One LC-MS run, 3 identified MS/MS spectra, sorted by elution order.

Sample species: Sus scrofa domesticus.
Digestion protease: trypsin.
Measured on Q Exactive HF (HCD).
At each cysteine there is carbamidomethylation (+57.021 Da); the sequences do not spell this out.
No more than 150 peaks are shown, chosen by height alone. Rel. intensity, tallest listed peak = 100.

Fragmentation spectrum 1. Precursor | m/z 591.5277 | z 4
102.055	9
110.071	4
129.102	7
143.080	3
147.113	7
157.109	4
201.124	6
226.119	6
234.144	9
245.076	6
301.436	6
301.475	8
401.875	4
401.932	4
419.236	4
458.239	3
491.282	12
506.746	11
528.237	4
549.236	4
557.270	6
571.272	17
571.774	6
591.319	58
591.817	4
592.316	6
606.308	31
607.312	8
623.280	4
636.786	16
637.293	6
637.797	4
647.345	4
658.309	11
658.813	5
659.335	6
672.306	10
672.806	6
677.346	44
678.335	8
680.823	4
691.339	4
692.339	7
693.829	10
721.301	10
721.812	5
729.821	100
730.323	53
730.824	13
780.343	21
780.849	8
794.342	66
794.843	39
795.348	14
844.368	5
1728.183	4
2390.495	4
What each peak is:
y1	147.11
y2	234.14
y5	491.28
y6	606.31
y7	677.35
b8++	506.75
b9++	571.27
b10++	636.79
b11++	672.31
b12++	729.82
b13++	794.34
y1-H2O	129.10
y7-H2O	659.34
b12-NH3++	721.30
internal SL	201.12
internal DE	245.08
immonium E	102.06
b9++ isotope	571.77
y6 isotope	607.31
b10++ isotope	637.29
b10++ 2nd isotope	637.80
b11++ isotope	672.81
b12++ isotope	730.32
b12++ 2nd isotope	730.82
b13++ isotope	794.84
b13++ 2nd isotope	795.35
Likeliest peptide: RQAQQERDEMADEVAN[+0.9840]GSLSK [good]
Calculated mass: 2362.0819 Da
Observed mass: 2362.082 Da

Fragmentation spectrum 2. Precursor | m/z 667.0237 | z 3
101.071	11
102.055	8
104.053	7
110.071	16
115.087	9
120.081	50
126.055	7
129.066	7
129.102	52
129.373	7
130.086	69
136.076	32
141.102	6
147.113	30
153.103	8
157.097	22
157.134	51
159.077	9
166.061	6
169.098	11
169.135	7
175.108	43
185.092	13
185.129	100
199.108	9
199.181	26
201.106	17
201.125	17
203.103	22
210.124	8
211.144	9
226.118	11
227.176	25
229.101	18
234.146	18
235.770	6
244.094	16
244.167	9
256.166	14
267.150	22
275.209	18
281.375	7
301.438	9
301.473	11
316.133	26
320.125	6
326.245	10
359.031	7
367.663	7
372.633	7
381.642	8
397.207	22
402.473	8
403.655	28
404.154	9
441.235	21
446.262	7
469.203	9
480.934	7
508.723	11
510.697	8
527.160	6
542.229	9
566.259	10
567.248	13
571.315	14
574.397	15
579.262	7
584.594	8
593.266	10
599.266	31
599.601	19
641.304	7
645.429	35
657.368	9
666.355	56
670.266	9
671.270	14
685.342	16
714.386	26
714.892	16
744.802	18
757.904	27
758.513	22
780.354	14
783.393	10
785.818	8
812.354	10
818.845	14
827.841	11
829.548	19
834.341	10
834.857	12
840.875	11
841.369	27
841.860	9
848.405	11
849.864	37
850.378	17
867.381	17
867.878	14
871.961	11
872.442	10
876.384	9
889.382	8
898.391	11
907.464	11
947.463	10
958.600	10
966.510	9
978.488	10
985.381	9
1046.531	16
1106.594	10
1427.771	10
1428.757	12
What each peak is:
y1	147.11
y2	275.21
y5	574.40
y6	645.43
y7	758.51
y8	829.55
y9	958.60
y13	1427.77
y13++	714.39
y14++	757.90
y16++	871.96
y17++	907.46
b2	185.13
b3	256.17
y1-H2O	129.10
y1-NH3	130.09
a2	157.13
internal PMS	316.13
internal PMSPE	542.23
internal PEENEA	670.27
internal PMSPEE	671.27
immonium E	102.06
immonium M	104.05
y13++ isotope	714.89
Likeliest peptide: IAAPMSPEENEAIASIVKK with an M+1 precursor [firm]
Calculated mass: 1997.0503 Da
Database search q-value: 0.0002
Observed mass: 1998.049 Da (M+1 peak)

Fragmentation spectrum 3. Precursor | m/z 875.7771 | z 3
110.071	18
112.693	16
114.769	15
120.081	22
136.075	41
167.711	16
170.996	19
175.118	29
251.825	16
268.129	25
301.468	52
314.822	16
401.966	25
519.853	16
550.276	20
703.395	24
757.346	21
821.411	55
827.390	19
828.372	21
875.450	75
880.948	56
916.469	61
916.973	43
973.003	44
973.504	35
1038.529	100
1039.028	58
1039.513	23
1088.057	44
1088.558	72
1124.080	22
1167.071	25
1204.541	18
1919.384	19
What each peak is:
y1	175.12
y6	703.40
y16++	880.95
y17++	916.47
y18++	973.00
y19++	1038.53
y20++	1088.06
immonium Y	136.08
y17++ isotope	916.97
y18++ isotope	973.50
y19++ isotope	1039.03
y20++ isotope	1088.56
Likeliest peptide: AGYSAVMLAALTSVGREEDMAVVQR with an M+1 precursor [good]
Calculated mass: 2623.3098 Da
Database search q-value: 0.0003
Species: Sus scrofa
Observed mass: 2624.309 Da (M+1 peak)